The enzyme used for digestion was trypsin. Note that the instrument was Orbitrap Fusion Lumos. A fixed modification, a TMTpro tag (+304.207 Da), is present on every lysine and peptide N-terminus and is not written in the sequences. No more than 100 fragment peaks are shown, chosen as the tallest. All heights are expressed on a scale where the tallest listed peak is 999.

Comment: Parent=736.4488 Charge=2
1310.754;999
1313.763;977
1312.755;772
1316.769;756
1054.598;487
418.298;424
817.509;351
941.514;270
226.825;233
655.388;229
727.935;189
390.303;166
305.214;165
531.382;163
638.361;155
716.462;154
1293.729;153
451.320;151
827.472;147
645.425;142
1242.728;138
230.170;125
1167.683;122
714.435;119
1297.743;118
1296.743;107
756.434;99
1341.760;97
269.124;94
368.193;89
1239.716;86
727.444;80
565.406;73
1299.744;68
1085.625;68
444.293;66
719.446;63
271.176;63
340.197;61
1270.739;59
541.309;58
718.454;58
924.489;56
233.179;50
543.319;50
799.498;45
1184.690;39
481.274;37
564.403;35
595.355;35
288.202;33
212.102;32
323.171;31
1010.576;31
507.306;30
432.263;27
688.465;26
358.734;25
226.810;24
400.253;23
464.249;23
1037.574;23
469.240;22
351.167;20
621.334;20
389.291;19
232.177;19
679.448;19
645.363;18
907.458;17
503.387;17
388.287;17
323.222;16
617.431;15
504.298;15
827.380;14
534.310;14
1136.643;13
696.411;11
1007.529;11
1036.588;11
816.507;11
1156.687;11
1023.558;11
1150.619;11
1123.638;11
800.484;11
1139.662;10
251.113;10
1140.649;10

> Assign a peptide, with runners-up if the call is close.
LLNATPNGVIR
Assignment confidence: high

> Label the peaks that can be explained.
y2 (288.202), y4 (444.293), y6 (655.388), y7 (756.434), y8 (827.472), y9 (941.514), y10 (1054.598), b1 (418.298), b2 (531.382), b3 (645.425), b4 (716.462), b5 (817.509), b8 (1085.625), b9 (1184.690), y2-NH3 (271.176), y5-NH3 (541.309), y6-NH3 (638.361), y9-NH3 (924.489), y10-H2O (1036.588), y10-NH3 (1037.574), b5-H2O (799.498), b5-NH3 (800.484), a1 (390.303), a2 (503.387), a3 (617.431), a4 (688.465), prec-H2O++ (727.444), prec-NH3++ (727.935), PNG internal (269.124), PNGV internal (368.193), PNGVI internal (481.274), tag ion (305.214)

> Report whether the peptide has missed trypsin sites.
No missed sites.